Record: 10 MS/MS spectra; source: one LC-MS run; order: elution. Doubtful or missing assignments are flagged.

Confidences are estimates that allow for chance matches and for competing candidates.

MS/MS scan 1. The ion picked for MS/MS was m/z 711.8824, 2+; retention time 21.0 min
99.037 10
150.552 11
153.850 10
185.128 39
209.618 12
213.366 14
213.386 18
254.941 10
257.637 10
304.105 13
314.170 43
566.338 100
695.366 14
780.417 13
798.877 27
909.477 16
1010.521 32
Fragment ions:
185.128	b2
314.170	b3
566.338	y5
909.477	y8
1010.521	y9
Potential peptides: {"LAEVTEVDPGHKK": "90%"}
Theoretical neutral mass: 1421.7514 Da
Precursor mass error: -0.8 ppm
Cleavages seen: 5 of 12

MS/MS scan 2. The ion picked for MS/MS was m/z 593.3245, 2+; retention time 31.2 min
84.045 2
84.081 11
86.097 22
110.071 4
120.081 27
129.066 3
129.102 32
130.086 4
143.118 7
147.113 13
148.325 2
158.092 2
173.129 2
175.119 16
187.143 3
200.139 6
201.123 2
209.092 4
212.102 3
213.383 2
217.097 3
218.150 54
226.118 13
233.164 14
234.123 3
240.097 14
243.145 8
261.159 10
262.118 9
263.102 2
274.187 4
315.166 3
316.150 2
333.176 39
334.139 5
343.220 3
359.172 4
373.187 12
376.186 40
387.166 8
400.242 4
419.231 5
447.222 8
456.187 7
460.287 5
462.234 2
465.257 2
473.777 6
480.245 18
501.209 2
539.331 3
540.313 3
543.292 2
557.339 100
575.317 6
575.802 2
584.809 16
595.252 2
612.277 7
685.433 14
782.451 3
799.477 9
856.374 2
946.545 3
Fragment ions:
84.045	a1
84.081	K-NH3 immonium
120.081	F immonium
158.092	y1-NH3
175.119	y1
212.102	a2
234.123	internal-FN-CO
240.097	b2
243.145	internal-NK
262.118	internal-FN
274.187	y2
343.220	y6++
359.172	a3
387.166	b3
400.242	y7++
460.287	y4
473.777	y8++
501.209	b4
539.331	y5-H2O
540.313	y5-NH3
557.339	y5
584.809	precursor-NH3++
612.277	b5-NH3
685.433	y6
782.451	y7-NH3
799.477	y7
946.545	y8
Potential peptides: {"[Gln->pyro-Glu]-QQFNKPSVVR": "99%"}
Theoretical neutral mass: 1184.6302 Da
Precursor mass error: +3.6 ppm
Cleavages seen: 7 of 9

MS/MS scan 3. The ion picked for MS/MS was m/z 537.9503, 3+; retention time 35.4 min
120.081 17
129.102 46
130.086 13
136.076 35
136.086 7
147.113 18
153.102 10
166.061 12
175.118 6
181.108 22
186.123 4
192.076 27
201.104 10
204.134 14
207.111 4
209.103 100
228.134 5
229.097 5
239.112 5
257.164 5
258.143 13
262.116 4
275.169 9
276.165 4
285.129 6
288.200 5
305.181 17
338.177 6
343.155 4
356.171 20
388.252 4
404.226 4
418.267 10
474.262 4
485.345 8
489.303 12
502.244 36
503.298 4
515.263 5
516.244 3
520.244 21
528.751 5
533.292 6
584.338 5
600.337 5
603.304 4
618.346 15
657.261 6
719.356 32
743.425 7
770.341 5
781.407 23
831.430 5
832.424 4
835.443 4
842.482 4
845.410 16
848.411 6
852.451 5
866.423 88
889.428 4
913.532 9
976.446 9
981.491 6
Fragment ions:
120.081	F immonium
129.102	y1-H2O
130.086	y1-NH3
136.076	Y immonium
147.113	y1
258.143	y2-NH3
275.169	y2
388.252	y3
404.226	b3
489.303	y4
503.298	b4
600.337	y5-H2O
618.346	y5
781.407	y6
831.430	b7
852.451	y7
981.491	y8
Potential peptides: {"FKQVQEAYETIQK": "99%"}
Theoretical neutral mass: 1610.8304 Da
Precursor mass error: -0.8 ppm
Cleavages seen: 10 of 12

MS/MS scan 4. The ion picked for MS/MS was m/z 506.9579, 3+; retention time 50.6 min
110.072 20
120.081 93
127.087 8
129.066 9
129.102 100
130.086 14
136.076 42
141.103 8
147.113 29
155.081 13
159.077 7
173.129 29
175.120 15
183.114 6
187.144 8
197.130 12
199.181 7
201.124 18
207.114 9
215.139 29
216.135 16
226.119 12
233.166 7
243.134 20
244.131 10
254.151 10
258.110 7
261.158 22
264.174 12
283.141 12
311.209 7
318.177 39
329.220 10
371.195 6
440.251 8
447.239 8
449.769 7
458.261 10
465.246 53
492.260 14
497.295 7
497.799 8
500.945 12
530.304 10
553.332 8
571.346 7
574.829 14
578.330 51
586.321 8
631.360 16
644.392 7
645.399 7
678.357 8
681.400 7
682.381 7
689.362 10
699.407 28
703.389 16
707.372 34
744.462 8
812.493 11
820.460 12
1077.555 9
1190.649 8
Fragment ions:
120.081	F immonium
129.102	y1-H2O
130.086	y1-NH3
147.113	y1
173.129	a2
183.114	b2-H2O
201.124	b2
215.139	internal-LE-CO
216.135	internal-SK
243.134	internal-LE
244.131	y2-NH3
258.110	internal-EQ
261.158	y2
311.209	b3-H2O
318.177	y3
329.220	b3
371.195	internal-LEQ
440.251	y11+++
447.239	y4-H2O
458.261	internal-SKLE
465.246	y4
553.332	b5-H2O
571.346	b5
578.330	y5
678.357	b12-NH3++
681.400	b6-H2O
682.381	b6-NH3
689.362	y6-H2O
699.407	b6
703.389	y12++
707.372	y6
812.493	b7
820.460	y7
1077.555	y9
1190.649	y10
Potential peptides: {"LSKLEQLELFGNK": "99%"}
Theoretical neutral mass: 1517.8453 Da
Precursor mass error: +4.3 ppm
Cleavages seen: 12 of 12

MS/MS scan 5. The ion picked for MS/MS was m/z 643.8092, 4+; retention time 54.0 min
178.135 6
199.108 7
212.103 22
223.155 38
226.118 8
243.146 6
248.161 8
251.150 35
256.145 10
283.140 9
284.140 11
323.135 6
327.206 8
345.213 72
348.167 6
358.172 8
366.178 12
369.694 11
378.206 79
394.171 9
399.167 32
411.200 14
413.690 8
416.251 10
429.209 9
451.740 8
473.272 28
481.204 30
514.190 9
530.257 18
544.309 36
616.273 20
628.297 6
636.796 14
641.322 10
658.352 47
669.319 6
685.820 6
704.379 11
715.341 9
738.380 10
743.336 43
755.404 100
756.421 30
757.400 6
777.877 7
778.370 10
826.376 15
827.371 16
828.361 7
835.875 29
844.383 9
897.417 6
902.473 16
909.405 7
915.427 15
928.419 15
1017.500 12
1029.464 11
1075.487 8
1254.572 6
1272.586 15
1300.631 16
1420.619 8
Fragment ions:
199.108	internal-PT
212.103	internal-PN
223.155	a2
226.118	internal-GAP
243.146	internal-NK
248.161	y2
251.150	b2
256.145	internal-PW-CO
283.140	internal-PNA
284.140	internal-PW
327.206	y3-H2O
345.213	y3
348.167	b3-H2O
358.172	internal-NKD
366.178	b3
369.694	y8-NH3++
378.206	y8++
399.167	internal-DPW
411.200	internal-PNAGA
413.690	b7-H2O++
416.251	y4
429.209	internal-ANKD
451.740	y9++
473.272	y5
481.204	b4
514.190	internal-DPWD
544.309	y6
636.796	b11++
641.322	y7-NH3
658.352	y7
715.341	a6
738.380	y8-NH3
743.336	b6
755.404	y8
826.376	b7-H2O
835.875	b14++
844.383	b7
897.417	b8-H2O
902.473	y9
909.405	b15++
915.427	b8
1017.500	y10
1029.464	b9
1254.572	b11-H2O
1272.586	b11
1300.631	y12
Potential peptides: {"HIDDYVTANKDPWDFPNAGAPTK": "99%"}
Theoretical neutral mass: 2571.2030 Da
Precursor mass error: +1.8 ppm
Cleavages seen: 17 of 22

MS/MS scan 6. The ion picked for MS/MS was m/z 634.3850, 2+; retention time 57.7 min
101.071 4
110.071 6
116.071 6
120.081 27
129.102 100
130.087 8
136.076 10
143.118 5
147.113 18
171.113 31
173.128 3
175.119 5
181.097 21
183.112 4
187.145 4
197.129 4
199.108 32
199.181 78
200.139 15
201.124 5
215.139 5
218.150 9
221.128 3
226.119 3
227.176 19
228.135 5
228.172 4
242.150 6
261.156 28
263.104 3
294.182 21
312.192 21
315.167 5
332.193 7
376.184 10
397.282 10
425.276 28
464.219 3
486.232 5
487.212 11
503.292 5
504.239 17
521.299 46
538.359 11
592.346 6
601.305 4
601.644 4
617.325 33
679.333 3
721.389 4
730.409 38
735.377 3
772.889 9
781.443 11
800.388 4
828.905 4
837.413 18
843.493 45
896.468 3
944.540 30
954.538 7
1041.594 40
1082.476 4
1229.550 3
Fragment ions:
101.071	Q immonium
129.102	y1-H2O
130.087	y1-NH3
147.113	y1
171.113	internal-PT-CO
181.097	internal-PT-H2O
187.145	internal-TL-CO
197.129	internal-TL-H2O
199.108	internal-PT
199.181	a2
215.139	internal-TL
227.176	b2
242.150	internal-IQ
261.156	y2
294.182	internal-IPT-H2O
312.192	internal-IPT
376.184	y3
397.282	a4
425.276	b4
486.232	y4-H2O
487.212	y4-NH3
504.239	y4
521.299	y9++
538.359	b5
617.325	y5
730.409	y6
843.493	y7
944.540	y8
1041.594	y9
Potential peptides: {"LIPTLLIQDNK": "99%"}
Theoretical neutral mass: 1266.7547 Da
Precursor mass error: +0.6 ppm
Cleavages seen: 9 of 10

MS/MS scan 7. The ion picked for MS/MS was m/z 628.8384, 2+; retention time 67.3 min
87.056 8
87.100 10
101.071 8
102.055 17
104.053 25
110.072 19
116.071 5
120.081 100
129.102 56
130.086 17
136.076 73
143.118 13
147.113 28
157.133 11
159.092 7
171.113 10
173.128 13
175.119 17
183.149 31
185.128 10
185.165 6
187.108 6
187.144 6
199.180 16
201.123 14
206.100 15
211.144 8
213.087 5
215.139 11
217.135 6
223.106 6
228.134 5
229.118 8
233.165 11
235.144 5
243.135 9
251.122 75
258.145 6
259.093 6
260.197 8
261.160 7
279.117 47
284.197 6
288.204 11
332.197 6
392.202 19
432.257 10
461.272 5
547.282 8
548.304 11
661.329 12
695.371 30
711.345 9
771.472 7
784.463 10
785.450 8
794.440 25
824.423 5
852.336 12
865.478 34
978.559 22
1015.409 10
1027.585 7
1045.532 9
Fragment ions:
87.056	N immonium
104.053	M immonium
120.081	F immonium
129.102	y1-H2O
130.086	y1-NH3
143.118	internal-AV-CO
147.113	y1
157.133	internal-LA-CO
171.113	internal-AV
173.128	internal-SL-CO
185.128	internal-LA
201.123	internal-SL
233.165	internal-FL-CO
251.122	a2
260.197	y2
261.160	internal-FL
279.117	b2
284.197	internal-LAV
332.197	internal-FLA
392.202	b3
461.272	y4
548.304	y5
695.371	y6
794.440	y7
865.478	y8
978.559	y9
Potential peptides: {"MFLAVFSNSLK": "99%"}
Theoretical neutral mass: 1255.6635 Da
Precursor mass error: -1.0 ppm
Cleavages seen: 8 of 10

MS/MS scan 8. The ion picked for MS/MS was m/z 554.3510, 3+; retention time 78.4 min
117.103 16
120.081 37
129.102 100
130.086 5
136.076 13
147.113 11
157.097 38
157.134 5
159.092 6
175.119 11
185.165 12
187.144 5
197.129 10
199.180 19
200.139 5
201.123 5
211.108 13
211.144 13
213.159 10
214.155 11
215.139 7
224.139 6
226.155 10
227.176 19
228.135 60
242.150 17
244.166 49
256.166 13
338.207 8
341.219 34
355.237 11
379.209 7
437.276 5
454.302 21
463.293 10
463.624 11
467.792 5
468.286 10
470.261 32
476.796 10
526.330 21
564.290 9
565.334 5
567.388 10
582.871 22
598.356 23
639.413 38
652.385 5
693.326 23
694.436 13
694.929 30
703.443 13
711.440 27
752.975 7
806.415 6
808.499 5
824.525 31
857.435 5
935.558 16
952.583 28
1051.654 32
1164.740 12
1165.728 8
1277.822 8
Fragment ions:
129.102	a2
130.086	y1-NH3
147.113	y1
157.097	b2
185.165	internal-IV-CO
199.180	internal-LI-CO
200.139	internal-VQ-CO
213.159	internal-IV
214.155	internal-QL-CO
226.155	y2-H2O
227.176	internal-LI
228.135	internal-VQ
242.150	internal-QL
244.166	y2
256.166	b3
341.219	internal-VQL
355.237	internal-QLI
454.302	internal-VQLI
467.792	y8-H2O++
468.286	y8-NH3++
470.261	y4
476.796	y8++
526.330	y9++
582.871	y10++
598.356	y5
639.413	y11++
694.436	y12-H2O++
694.929	y12-NH3++
703.443	y12++
711.440	y6
752.975	y13++
824.525	y7
935.558	y8-NH3
952.583	y8
1051.654	y9
1164.740	y10
1277.822	y11
Potential peptides: {"GVVQLIVQLIKPEPK": "99%"}
Theoretical neutral mass: 1660.0287 Da
Precursor mass error: +1.5 ppm
Cleavages seen: 12 of 14

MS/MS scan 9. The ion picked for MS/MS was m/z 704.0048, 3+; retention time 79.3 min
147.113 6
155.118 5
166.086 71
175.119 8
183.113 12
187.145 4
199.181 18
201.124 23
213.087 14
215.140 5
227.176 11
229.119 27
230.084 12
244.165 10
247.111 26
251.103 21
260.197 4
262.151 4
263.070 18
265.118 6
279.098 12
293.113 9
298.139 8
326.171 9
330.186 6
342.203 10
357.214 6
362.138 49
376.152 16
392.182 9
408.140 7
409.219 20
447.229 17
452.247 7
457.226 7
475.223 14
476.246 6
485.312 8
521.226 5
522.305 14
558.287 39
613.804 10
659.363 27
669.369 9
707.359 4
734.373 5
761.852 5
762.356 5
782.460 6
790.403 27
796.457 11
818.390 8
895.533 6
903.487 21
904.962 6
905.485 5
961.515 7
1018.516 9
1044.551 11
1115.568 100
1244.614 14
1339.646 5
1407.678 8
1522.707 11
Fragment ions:
175.119	y1
183.113	b2-CH4SO
199.181	internal-II-CO
201.124	internal-DI-CO
213.087	internal-PD
227.176	internal-II
229.119	internal-DI
247.111	b2
251.103	internal-DY-CO
262.151	y2
263.070	internal-M[Oxidation]D
265.118	internal-YE-CO
279.098	internal-DY
293.113	internal-YE
298.139	b3-CH4SO
326.171	internal-PDI
330.186	y5++
342.203	internal-DII
362.138	b3
376.152	internal-M[Oxidation]DI
392.182	internal-IDY
408.140	internal-DYE
409.219	y3
447.229	a4
452.247	y7++
475.223	b4
521.226	internal-IDYE
522.305	y4
558.287	y9++
613.804	y10-H2O++
659.363	y5
707.359	internal-PDIMHI
761.852	y12++
762.356	y12++ 13C
790.403	y6
818.390	y13++
903.487	y7
1018.516	y8
1115.568	y9
1244.614	y10
1407.678	y11
1522.707	y12
Potential peptides: {"VM[Oxidation]DIIDYEPDIMHIFSR": "99%"}
Theoretical neutral mass: 2108.9911 Da
Precursor mass error: +0.7 ppm
Cleavages seen: 15 of 16

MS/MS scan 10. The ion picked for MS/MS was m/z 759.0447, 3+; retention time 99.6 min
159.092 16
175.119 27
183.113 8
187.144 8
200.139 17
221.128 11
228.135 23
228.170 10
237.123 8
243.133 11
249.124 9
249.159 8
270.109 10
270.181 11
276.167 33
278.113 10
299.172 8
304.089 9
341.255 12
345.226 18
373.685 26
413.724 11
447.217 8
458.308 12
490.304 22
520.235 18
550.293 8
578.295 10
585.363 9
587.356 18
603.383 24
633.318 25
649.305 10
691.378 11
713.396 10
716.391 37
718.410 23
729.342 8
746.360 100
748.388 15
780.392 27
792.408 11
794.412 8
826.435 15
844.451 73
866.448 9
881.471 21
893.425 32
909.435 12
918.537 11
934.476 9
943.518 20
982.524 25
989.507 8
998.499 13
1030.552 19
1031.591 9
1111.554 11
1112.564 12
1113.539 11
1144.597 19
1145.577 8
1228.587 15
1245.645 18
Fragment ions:
159.092	W immonium
175.119	y1
373.685	y6++
447.217	y7++
520.235	y8-NH3++
649.305	y5
729.342	y6-NH3
746.360	y6
893.425	y7
1030.552	b8-NH3
1144.597	b9-H2O
1145.577	b9-NH3
Potential peptides: {"TKLEYIWLDGYFPTQNMR": "60%"}

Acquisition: The sample comes from Maribacter sp. MAR_2009_72. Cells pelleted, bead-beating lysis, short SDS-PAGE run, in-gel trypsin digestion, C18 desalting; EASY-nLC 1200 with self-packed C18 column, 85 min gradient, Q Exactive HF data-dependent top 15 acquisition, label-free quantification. Cleaved with trypsin. Acquisition details: instrument Q Exactive HF, fragmentation HCD.